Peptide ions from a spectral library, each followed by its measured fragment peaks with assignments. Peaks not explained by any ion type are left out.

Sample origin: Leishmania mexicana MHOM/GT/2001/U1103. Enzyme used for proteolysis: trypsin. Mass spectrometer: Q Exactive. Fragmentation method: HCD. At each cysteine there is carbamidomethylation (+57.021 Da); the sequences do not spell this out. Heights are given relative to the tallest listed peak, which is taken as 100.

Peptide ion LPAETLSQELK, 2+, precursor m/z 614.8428
183.149 | 28 [a2]
187.144 | 6 [internal TL-CO]
201.086 | 5 [internal AE]
211.144 | 28 [b2]
215.139 | 7 [internal TL]
216.097 | 15 [internal SQ]
243.134 | 4 [internal EL]
258.108 | 12 [internal QE]
260.196 | 29 [y2]
282.181 | 6 [b3]
284.125 | 4 [internal AET-H2O]
298.139 | 38 [internal PAE]
302.134 | 6 [internal AET]
345.140 | 26 [internal SQE]
371.229 | 13 [y3-H2O]
389.239 | 14 [y3]
399.187 | 14 [internal PAET]
458.223 | 7 [internal LSQE]
494.262 | 12 [b5-H2O]
500.272 | 12 [y4-NH3]
512.272 | 17 [b5]
517.299 | 13 [y4]
558.300 | 15 [y10^2]
604.330 | 57 [y5]
625.351 | 4 [b6]
717.416 | 28 [y6]
818.462 | 55 [y7]
929.493 | 13 [y8-H2O]
947.501 | 62 [y8]
1000.524 | 6 [y9-H2O]
1018.542 | 100 [y9]
1115.587 | 20 [y10]
How sure: 99%

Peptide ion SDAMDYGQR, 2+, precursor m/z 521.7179
186.087 | 7 [internal GQ]
187.071 | 4 [internal DA]
203.066 | 91 [b2]
203.084 | 5 [internal AM]
219.080 | 2 [internal MD-CO]
246.108 | 7 [a3]
247.075 | 6 [internal MD]
251.102 | 9 [internal DY-CO]
256.093 | 7 [b3-H2O]
274.103 | 42 [b3]
279.097 | 6 [internal DY]
286.151 | 8 [y2-NH3]
303.178 | 5 [y2]
311.135 | 12 [y5-NH3^2]
318.112 | 9 [internal DAM]
336.120 | 3 [internal DYG]
343.172 | 12 [y3-NH3]
349.152 | 3 [internal YGQ]
360.199 | 30 [y3]
506.236 | 14 [y4-NH3]
620.276 | 4 [y5-H2O]
621.263 | 10 [y5-NH3]
638.289 | 100 [y5]
751.326 | 2 [y6-H2O]
769.329 | 52 [y6]
822.352 | 2 [y7-H2O]
823.336 | 3 [y7-NH3]
840.365 | 50 [y7]
How sure: 99%

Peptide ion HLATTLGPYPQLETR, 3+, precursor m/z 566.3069
198.124 | 4 [internal PQ-CO]
223.155 | 12 [a2]
226.118 | 19 [internal PQ]
231.097 | 2 [internal ET]
233.128 | 20 [internal PY-CO]
243.134 | 2 [internal LE]
251.150 | 24 [b2]
259.139 | 4 [y2-NH3]
261.123 | 4 [internal PY]
276.167 | 22 [y2]
304.177 | 9 [b3-H2O]
322.186 | 7 [b3]
339.204 | 6 [internal PQL]
363.692 | 3 [y6-NH3^2]
372.205 | 12 [y6^2]
423.235 | 3 [b4]
468.246 | 4 [internal PQLE]
506.273 | 14 [b5-H2O]
518.296 | 24 [y4]
524.284 | 16 [b5]
581.305 | 4 [b11-H2O^2]
609.371 | 3 [a6]
619.358 | 3 [b6-H2O]
628.338 | 5 [y5-H2O]
629.326 | 9 [y5-NH3]
637.366 | 4 [b6]
646.352 | 18 [y5]
666.395 | 6 [a7]
676.380 | 12 [b7-H2O]
694.389 | 30 [b7]
726.375 | 6 [y6-NH3]
743.405 | 100 [y6]
906.469 | 9 [y7]
1003.521 | 7 [y8]
1060.534 | 5 [y9]
How sure: 99%

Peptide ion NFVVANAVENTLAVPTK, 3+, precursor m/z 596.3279
186.087 | 15 [internal AN]
187.144 | 5 [internal TL-CO]
197.129 | 5 [internal VP]
199.108 | 12 [internal PT]
199.144 | 8 [internal VV]
215.139 | 4 [internal TL]
216.097 | 5 [internal NT]
230.150 | 5 [y2-H2O]
234.123 | 58 [a2]
247.144 | 4 [internal FV]
248.160 | 20 [y2]
257.125 | 14 [internal ANA]
262.118 | 33 [b2]
268.166 | 9 [internal AVP]
285.156 | 11 [internal VAN]
311.171 | 9 [internal NTL-H2O]
327.202 | 11 [y3-H2O]
329.182 | 5 [internal NTL]
343.174 | 4 [b3-H2O]
344.159 | 7 [b3-NH3]
345.213 | 100 [y3]
356.193 | 16 [internal VANA]
361.187 | 41 [b3]
400.218 | 7 [internal NTLA]
444.282 | 15 [y4]
460.253 | 9 [b4]
515.319 | 14 [y5]
531.292 | 4 [b5]
628.311 | 4 [b6-NH3]
628.403 | 10 [y6]
645.335 | 4 [b6]
699.348 | 6 [b7-NH3]
716.371 | 15 [b7]
729.445 | 7 [y7]
843.491 | 6 [y8]
955.511 | 7 [y9-NH3]
972.530 | 4 [y9]
How sure: 99%